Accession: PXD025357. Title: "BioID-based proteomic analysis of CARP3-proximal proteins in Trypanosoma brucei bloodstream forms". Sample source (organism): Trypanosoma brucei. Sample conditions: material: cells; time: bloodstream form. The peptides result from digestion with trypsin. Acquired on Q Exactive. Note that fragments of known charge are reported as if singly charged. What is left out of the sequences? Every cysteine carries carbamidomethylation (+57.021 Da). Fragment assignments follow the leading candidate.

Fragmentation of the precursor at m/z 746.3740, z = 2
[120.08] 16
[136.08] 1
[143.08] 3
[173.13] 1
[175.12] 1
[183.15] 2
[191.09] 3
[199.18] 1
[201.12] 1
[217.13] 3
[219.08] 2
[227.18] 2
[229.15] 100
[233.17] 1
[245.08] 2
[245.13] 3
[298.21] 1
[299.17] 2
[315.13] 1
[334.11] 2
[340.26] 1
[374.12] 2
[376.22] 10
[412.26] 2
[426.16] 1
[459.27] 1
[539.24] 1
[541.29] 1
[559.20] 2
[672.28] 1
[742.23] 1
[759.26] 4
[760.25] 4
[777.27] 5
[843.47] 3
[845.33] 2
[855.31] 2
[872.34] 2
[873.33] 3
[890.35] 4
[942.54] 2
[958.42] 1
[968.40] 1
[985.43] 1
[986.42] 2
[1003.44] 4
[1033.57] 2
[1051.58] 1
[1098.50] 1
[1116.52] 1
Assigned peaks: y(2) (229.15), y(3) (376.22), b(2) (219.08), b(3) (334.11), b(7) (777.27), b(8) (890.35), b(9) (1003.44), b(10) (1116.52), b(7)-H2O (759.26), b(7)-NH3 (760.25), b(8)-H2O (872.34), b(8)-NH3 (873.33), b(9)-H2O (985.43), b(9)-NH3 (986.42), a(2) (191.09), int(LL-CO) (199.18), int(FP-CO) (217.13), int(LL) (227.18), int(DE) (245.08), int(FP) (245.13), int(ALL) (298.21), int(NAL) (299.17), int(ENA) (315.13), int(LLL) (340.26), int(DEE) (374.12), int(NALL) (412.26), imm. F (120.08)
Top candidate: SMDEENALLLFPL
Probability: 0.99
Modified residues: none
Explained intensity: 83%
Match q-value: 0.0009
Protein: Sodium stibogluconate resistance protein (Tb07.27E10.660, Q57ZF5)
Neutral mass: 1490.733 Da
Stretches of unproven order: S1-M2, E4-A7, P12-L13